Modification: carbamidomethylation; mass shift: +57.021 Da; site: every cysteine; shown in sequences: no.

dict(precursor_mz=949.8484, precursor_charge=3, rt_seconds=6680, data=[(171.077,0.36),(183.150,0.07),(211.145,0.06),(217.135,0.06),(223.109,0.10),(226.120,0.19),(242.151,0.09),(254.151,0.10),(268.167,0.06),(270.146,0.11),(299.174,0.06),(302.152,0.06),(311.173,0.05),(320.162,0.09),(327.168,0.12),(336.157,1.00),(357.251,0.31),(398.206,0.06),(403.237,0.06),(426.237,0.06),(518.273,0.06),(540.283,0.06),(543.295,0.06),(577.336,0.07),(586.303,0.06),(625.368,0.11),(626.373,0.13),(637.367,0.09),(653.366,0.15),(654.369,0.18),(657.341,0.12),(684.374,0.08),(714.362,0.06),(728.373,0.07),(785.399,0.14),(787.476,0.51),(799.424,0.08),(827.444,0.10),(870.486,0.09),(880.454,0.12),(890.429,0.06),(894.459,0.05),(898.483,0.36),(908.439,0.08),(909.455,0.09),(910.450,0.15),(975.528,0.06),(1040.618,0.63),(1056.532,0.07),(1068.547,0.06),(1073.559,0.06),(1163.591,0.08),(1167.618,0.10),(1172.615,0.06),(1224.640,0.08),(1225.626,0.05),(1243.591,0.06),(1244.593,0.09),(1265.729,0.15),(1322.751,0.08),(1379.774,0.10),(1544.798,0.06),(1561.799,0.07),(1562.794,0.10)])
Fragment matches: 357.251 y3 +PIK, 577.336 y5 +GY, 787.476 y7 +PL, 1040.618 y10 +PGV, 1265.729 y12 +PQ, 1322.751 y13 +G, 1379.774 y14 +G, 975.528 y20(2+), 226.120 b3 +APG, 657.341 b8, 728.373 b9 +A, 785.399 b10 +G, 898.483 b11 +I, 1068.547 b13 +P[Oxidation]G, 1167.618 b14 +V, 1224.640 b15 +G, 653.366 y13-NH3(2+), 870.486 a11, 171.077 internal P[Oxidation]G, 183.150 internal PL-CO, 211.145 internal PL, 242.151 internal AGI, 254.151 internal PGV, 268.167 internal PLG, 270.146 internal P[Oxidation]GV, 302.152 internal GPF, 311.173 internal PGVG, 327.168 internal P[Oxidation]GVG
Proposed sequence: APGVGGAFAGIP[Oxidation]GVGPFGGPQPGVPLGYPIK
Probability correct: 0.70
Observed mass: 2846.523 Da

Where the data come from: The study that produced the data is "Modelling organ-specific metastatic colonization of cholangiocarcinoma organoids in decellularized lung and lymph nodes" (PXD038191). The sample comes from Homo sapiens. Sample details: material: decellularized lung tissue. enzyme=trypsin. Instrument: Orbitrap Fusion Lumos, HCD.